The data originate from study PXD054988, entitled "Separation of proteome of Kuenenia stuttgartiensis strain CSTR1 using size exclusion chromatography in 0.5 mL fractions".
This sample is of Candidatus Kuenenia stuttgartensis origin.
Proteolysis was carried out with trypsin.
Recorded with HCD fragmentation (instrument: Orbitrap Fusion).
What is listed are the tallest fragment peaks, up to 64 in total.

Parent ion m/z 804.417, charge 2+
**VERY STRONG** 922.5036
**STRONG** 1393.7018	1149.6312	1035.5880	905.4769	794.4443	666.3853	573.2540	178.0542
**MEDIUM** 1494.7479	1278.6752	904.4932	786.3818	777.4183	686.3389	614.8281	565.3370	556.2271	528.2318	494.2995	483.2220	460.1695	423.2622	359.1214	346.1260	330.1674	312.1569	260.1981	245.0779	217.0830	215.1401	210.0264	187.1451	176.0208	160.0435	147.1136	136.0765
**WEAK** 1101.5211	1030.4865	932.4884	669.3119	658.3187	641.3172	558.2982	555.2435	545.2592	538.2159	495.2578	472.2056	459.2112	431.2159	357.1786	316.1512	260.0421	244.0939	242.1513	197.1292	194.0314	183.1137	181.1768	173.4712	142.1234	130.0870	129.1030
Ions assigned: 147.11 y1, 260.20 y2, 423.26 y3, 494.30 y4, 565.34 y5, 666.39 y6, 794.44 y7, 922.50 y8, 1035.59 y9, 1149.63 y10, 1278.68 y11, 1393.70 y12, 1494.75 y13, 215.14 b2, 330.17 b3, 459.21 b4, 573.25 b5, 686.34 b6, 129.10 y1-18, 130.09 y1-17, 777.42 y7-17, 904.49 y8-18, 905.48 y8-17, 197.13 b2-18, 312.16 b3-18, 555.24 b5-18, 556.23 b5-17, 669.31 b6-17, 187.15 a2, 431.22 a4, 545.26 a5, 217.08 int TD, 242.15 int IQ, 244.09 int EN, 245.08 int DE, 346.13 int TDE, 357.18 int ENI, 359.12 int DEN, 460.17 int TDEN, 472.21 int DENI, 136.08 immonium Y
Peptide matches:
* ITDENIQQTAAYIK 99%
Modifications: none
Elemental formula: C70H114N18O25
Bond coverage: 13 of 13
Protein's organism: Kuenenia stuttgartiensis